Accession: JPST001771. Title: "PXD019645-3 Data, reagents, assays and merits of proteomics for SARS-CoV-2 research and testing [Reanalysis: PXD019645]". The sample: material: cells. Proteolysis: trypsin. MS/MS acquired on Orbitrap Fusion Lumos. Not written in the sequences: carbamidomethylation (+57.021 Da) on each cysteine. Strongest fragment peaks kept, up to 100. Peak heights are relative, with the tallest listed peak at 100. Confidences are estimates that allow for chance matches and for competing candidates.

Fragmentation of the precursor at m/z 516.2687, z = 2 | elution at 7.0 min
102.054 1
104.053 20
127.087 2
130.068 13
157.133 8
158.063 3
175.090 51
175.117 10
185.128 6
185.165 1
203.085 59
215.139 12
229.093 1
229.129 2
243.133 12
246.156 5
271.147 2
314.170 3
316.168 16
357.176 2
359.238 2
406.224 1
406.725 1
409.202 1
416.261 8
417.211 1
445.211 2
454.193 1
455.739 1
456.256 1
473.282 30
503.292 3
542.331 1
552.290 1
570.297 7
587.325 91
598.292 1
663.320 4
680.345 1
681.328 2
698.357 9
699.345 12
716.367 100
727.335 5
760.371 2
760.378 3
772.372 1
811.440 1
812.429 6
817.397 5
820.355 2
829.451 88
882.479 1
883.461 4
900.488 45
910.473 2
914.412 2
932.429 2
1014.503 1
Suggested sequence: MALENGGLAR
How sure: 0.99
PTMs: none; Elemental formula: C42H74N14O14S; Theoretical neutral mass: 1030.5230 Da; Precursor error: -0.1 ppm; Bonds covered: 9 of 9; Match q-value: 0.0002; Measured neutral mass: 1030.523 Da
Annotation:
y1	175.117
y2	246.156
y3	359.238
y4	416.261
y5	473.282
y6	587.325
y7	716.367
y8	829.451
y9	900.488
b2	203.085
b3	316.168
b4	445.211
y2-NH3	229.129
y5-NH3	456.256
y6-NH3	570.297
y7-H2O	698.357
y7-NH3	699.345
y8-H2O	811.440
y8-NH3	812.429
y8-H2O^2	406.224
y9-H2O	882.479
y9-NH3	883.461
a2	175.090
internal AL-CO	157.133
internal AL	185.128
internal LE-CO	215.139
internal NGG	229.093
internal LE	243.133
internal ALE	314.170
internal LEN	357.176
immonium E	102.054
immonium M	104.053
y8-H2O^2+i	406.725